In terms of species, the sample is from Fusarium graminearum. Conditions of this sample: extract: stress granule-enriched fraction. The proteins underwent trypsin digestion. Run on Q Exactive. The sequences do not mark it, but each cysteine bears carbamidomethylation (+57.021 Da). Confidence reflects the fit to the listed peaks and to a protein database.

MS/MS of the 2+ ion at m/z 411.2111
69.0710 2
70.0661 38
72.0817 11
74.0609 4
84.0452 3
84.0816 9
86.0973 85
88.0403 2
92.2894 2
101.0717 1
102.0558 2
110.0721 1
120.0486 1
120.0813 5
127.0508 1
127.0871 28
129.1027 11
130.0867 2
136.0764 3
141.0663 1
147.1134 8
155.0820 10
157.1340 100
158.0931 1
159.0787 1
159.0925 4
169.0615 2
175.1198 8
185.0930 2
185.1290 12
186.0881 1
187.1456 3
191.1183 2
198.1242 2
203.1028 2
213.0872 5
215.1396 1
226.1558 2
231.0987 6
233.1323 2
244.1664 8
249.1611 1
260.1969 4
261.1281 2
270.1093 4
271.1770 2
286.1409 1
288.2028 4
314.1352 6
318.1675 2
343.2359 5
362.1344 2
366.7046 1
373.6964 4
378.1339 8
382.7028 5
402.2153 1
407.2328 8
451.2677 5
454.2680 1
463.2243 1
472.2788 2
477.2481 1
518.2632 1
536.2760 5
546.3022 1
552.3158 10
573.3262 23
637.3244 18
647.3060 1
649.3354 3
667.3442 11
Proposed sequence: GPDTYIR
ID confidence: high
PTMs: none | Elemental formula: C36H56N10O12 | Calculated monoisotopic mass: 820.4079 Da | Organism: Gibberella zeae
Fragment annotation: 70.0661 imm(P), 74.0609 imm(T), 86.0973 imm(L/I), 88.0403 imm(D), 127.0871 a2, 136.0764 imm(Y), 155.0820 b2, 158.0931 y1-NH3, 175.1198 y1, 185.0930 internal PD-CO, 213.0872 internal PD, 270.1093 b3, 271.1770 y2-NH3, 288.2028 y2, 314.1352 internal PDT, 373.6964 y6-H2O^2, 382.7028 y6^2, 451.2677 y3, 552.3158 y4, 647.3060 b6, 649.3354 y5-H2O, 667.3442 y5